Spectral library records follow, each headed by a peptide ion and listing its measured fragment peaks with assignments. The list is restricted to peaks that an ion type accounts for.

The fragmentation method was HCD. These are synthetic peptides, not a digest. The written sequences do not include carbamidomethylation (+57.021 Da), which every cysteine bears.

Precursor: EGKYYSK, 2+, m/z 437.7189
- 129.10 21 "y(1)-H2O"
- 130.09 5 "y(1)-NH3"
- 136.08 3 "imm. Y"
- 147.11 9 "y(1)"
- 186.12 1 "internal GK"
- 216.13 3 "y(2)-H2O"
- 234.14 9 "y(2)"
- 297.15 2 "b(3)-H2O"
- 344.69 2 "y(5)²⁺"
- 373.20 6 "y(6)²⁺"
- 397.21 8 "y(3)"
- 428.71 100 "parent-H2O²⁺"
- 460.22 8 "b(4)-H2O"
- 560.27 10 "y(4)"
- 623.28 5 "b(5)-H2O"
- 688.37 2 "y(5)"
- 710.31 2 "b(6)-H2O"
- 728.32 3 "b(6)"
- 745.39 2 "y(6)"
P(correct): 99%

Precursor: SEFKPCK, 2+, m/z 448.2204
- 120.08 14 "imm. F"
- 129.10 47 "y(1)-H2O"
- 130.09 8 "y(1)-NH3"
- 147.11 10 "y(1)"
- 189.09 52 "a(2)"
- 217.08 32 "b(2)"
- 226.15 5 "internal KP"
- 230.10 4 "internal PC-CO"
- 258.09 18 "internal PC"
- 276.17 10 "internal FK"
- 307.14 12 "y(2)"
- 340.18 8 "y(5)²⁺"
- 386.19 10 "y(3)-H2O"
- 395.70 14 "y(6)-H2O²⁺"
- 404.20 100 "y(3)"
- 404.70 2 "y(6)²⁺"
- 514.28 3 "y(4)-H2O"
- 532.29 18 "y(4)"
- 679.36 36 "y(5)"
- 808.40 3 "y(6)"
P(correct): 99%